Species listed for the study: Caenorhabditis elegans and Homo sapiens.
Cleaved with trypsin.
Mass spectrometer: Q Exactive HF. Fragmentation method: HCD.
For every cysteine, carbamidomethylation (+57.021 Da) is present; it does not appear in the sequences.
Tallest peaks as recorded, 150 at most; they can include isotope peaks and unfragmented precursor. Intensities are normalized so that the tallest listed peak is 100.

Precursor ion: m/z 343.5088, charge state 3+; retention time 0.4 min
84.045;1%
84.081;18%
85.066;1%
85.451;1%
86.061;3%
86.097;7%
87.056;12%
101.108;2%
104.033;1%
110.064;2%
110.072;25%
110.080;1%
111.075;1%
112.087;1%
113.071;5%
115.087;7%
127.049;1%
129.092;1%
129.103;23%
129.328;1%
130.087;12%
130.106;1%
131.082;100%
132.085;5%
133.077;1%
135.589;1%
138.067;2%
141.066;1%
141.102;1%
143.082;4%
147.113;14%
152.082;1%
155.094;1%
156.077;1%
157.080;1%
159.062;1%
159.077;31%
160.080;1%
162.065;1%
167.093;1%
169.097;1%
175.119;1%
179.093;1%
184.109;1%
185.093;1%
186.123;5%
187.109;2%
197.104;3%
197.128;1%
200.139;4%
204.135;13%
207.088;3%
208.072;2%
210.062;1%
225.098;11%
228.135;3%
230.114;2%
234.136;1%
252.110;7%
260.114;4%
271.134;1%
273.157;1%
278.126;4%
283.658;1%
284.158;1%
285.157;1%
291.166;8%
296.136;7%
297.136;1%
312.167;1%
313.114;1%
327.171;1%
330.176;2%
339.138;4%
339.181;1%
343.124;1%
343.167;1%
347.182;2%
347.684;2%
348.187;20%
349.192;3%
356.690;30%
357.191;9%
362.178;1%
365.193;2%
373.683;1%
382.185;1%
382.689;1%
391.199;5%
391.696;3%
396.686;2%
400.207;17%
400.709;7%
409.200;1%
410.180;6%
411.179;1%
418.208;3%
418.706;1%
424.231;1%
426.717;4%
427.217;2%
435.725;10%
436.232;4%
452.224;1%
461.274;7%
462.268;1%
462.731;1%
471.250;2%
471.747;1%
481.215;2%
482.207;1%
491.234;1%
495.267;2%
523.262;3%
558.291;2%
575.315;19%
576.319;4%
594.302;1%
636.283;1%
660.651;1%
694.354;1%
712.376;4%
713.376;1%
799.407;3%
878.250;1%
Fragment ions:
- 147.11: y1 +K
- 204.14: y2 +G
- 291.17: y3 +S
- 348.19: y4 +G
- 461.27: y5 +I
- 575.32: y6 +N
- 712.38: y7 +H
- 356.69: y7++
- 799.41: y8 +S
- 400.21: y8++
- 435.73: y9++ +A
- 159.08: b2 +SA
- 230.11: b3 +A
- 129.10: y1-H2O
- 130.09: y1-NH3
- 186.12: y2-H2O
- 187.11: y2-NH3
- 273.16: y3-H2O
- 330.18: y4-H2O
- 558.29: y6-NH3
- 391.20: y8-H2O++
- 391.70: y8-NH3++
- 426.72: y9-H2O++
- 462.73: y10-NH3++
- 141.07: b2-H2O
- 131.08: a2
- 115.09: AA-CO internal
- 143.08: AA internal
- 197.10: SH-CO internal
- 200.14: NI-CO internal
- 207.09: SH-H2O internal
- 225.10: SH internal
- 228.14: NI internal
- 252.11: HN internal
- 278.13: ASH-H2O internal
- 285.16: NIG internal
- 296.14: ASH internal
- 365.19: HNI internal
- 410.18: ASHN internal
- 452.22: SHNI internal
- 84.08: Imm-K-NH3
- 86.10: Imm-L/I
- 87.06: Imm-N
- 101.11: Imm-K
- 110.07: Imm-H
- 111.08: Imm-H M+1
- 130.11: y1-H2O M+1
- 132.09: a2 M+1
- 160.08: b2 M+1
- 297.14: ASH internal M+1
- 349.19: y4 M+1
- 357.19: y7++ M+1
- 400.71: y8++ M+1
- 411.18: ASHN internal M+1
- 427.22: y9-H2O++ M+1
- 576.32: y6 M+1
- 713.38: y7 M+1
Interpretation: SAASHNIGSGK, high, 99%
Mods: none | Calculated mass: 1027.5047 Da | Matched intensity: 84% | Cleavages seen: 9 of 10 | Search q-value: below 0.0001 | Observed mass: 1027.505 Da | Stretches of unproven order: S1-A2